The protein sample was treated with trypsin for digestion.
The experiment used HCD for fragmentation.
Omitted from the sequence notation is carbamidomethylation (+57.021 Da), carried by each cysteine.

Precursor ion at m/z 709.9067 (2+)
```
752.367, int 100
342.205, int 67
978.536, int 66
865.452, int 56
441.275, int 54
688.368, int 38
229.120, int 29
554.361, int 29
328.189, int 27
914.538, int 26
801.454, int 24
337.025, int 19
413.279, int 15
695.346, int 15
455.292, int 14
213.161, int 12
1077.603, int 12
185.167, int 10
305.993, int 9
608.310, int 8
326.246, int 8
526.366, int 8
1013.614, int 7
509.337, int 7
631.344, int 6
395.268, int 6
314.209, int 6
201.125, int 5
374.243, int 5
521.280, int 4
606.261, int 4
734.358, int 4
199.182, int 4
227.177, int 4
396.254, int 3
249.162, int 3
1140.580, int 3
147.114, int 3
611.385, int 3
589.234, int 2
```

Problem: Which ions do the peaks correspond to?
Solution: 147.11 y1 | 374.24 y3 | 521.28 y4 | 608.31 y5 | 695.35 y6 | 752.37 y7 | 865.45 y8 | 978.54 y9 | 1077.60 y10 | 229.12 b2 | 342.21 b3 | 441.28 b4 | 554.36 b5 | 631.34 y6-64 | 688.37 y7-64 | 734.36 y7-18 | 801.45 y8-64 | 914.54 y9-64 | 1013.61 y10-64 | 201.13 a2 | 314.21 a3 | 413.28 a4 | 526.37 a5 | 185.17 internal-LV-28 | 199.18 internal-LI-28 | 213.16 internal-LV | 227.18 internal-LI | 326.25 internal-LVL | 328.19 internal-DLV

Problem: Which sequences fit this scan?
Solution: {"IDLVLIGSSM(+15.99)NLK": "firm"}

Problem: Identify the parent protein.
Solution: Neuronal acetylcholine receptor subunit alpha-3 (CHRNA3, P32297), residues 187 to 199.